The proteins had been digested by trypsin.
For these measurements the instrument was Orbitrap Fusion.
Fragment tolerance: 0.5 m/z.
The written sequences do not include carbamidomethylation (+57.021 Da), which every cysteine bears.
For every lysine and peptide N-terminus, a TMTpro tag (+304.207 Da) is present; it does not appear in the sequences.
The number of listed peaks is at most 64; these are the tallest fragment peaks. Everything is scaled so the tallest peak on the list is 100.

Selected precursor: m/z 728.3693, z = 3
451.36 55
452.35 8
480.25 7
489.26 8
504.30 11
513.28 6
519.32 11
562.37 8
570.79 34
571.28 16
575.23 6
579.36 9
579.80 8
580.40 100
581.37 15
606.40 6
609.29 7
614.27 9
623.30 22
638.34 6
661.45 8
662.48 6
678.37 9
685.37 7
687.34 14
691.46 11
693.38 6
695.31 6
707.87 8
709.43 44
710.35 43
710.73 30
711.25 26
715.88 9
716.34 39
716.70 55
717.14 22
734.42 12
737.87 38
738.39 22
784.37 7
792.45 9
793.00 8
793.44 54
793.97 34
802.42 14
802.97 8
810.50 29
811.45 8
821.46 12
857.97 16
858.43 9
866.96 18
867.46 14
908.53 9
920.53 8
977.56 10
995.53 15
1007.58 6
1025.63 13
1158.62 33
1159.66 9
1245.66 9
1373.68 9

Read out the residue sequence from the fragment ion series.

The precursor m/z of 728.3693 at charge 3+ translates to a neutral mass of 2182.086 Da.

The y-ion series, read from the C-terminus, with a start of 19.018 (water plus a proton):
y1 451.36: +432.34 = K(+304.21)
y2 580.40: +129.04 = E
y3 709.43: +129.03 = E
y4 810.50: +101.07 = T
y6 1025.63: +215.13 = tentatively N + T, or Q + S, order unknown
Subtracting the last y ion from MH+: 1157.46 = an unread stretch

b ladder from the N-terminus, baseline proton = 1.007:
b2 519.32: +518.31 = tentatively D + V, or L/I + T, after taking off the terminal +304.21, order unknown
b3 606.40: +87.08 = S
b4 734.42: +128.02 = Q
b5 821.46: +87.04 = S
b6 908.53: +87.07 = S
b7 995.53: +87.00 = S
b8 1158.62: +163.09 = Y
b9 1245.66: +87.04 = S
b10 1373.68: +128.02 = Q

Partial sequence: [518.31 Da]SQSSSYSQTEEK.

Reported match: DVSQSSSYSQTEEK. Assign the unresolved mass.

[+304.2071]-DV weighs 518.303, for the gap of 518.31.
Total: 2182.089 Da calculated, 2182.086 Da from the precursor.

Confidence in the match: 99%
Assigned peaks: y1 (451.36) | y1 iso1 (452.35) | b7-H2O++ (489.26) | y6++ (513.28) | b2 (519.32) | y2-H2O (562.37) | b8-H2O++ (570.79) | b8++ (579.80) | y2 (580.40) | y2 iso1 (581.37) | b3 (606.40) | b9++ (623.30) | y8++ (638.34) | b10-H2O++ (678.37) | b10++ (687.34) | y3-H2O (691.46) | y3 (709.43) | b4-H2O or y10-H2O++ (716.34) | b4 (734.42) | b11++ (737.87) | y4-H2O (792.45) | b12++ (802.42) | y4 (810.50) | y4 iso1 (811.45) | b5 (821.46) | b13-H2O++ (857.97) | b13++ (866.96) | b6 (908.53) | y5-H2O (920.53) | b7-H2O (977.56) | b7 (995.53) | y6-H2O (1007.58) | y6 (1025.63) | b8 (1158.62) | b8 iso1 (1159.66) | b9 (1245.66) | b10 (1373.68)